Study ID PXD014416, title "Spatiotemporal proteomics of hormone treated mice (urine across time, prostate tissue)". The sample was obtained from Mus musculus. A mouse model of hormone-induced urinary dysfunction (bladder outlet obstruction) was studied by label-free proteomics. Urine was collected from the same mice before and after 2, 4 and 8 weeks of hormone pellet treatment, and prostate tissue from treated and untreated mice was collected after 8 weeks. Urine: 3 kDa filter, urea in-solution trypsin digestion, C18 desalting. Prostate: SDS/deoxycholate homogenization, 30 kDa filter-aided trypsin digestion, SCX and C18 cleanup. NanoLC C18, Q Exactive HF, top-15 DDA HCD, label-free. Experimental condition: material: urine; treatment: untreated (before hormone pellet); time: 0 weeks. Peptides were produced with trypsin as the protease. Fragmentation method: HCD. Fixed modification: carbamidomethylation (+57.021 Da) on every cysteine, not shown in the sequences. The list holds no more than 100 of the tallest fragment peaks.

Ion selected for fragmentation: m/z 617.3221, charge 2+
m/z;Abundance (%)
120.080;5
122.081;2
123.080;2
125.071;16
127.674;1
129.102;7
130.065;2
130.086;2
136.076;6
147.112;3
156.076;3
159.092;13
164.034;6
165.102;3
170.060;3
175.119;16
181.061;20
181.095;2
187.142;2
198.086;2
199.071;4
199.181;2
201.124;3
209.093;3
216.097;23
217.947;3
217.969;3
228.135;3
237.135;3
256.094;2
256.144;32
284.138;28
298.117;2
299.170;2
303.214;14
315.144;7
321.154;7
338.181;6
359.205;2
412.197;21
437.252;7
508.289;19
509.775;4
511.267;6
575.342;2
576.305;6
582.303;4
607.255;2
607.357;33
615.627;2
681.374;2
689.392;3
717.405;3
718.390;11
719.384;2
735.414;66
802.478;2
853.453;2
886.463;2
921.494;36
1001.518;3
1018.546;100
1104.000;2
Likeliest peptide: SQPWQVAVYR (confidence 0.99)
Mods: none | Calculated mass: 1232.6302 Da | Precursor mass error: -0.5 ppm | Bonds covered: 8 of 9 | Precursor neutral mass: 1232.630 Da | Order not shown by the fragments: S1-Q2
Annotation: 175.12 [y1], 338.18 [y2], 437.25 [y3], 508.29 [y4], 607.36 [y5], 735.41 [y6], 921.49 [y7], 1018.55 [y8], 509.78 [y8²⁺], 216.10 [b2], 321.15 [y2-NH3], 718.39 [y6-NH3], 1001.52 [y8-NH3], 198.09 [b2-H2O], 199.07 [b2-NH3], 228.14 [int QV], 256.14 [int PW-CO], 284.14 [int PW], 299.17 [int QVA], 315.14 [int WQ], 412.20 [int QPW], 511.27 [int PWQV], 582.30 [int PWQVA], 681.37 [int PWQVAV], 136.08 [imm. Y], 159.09 [imm. W]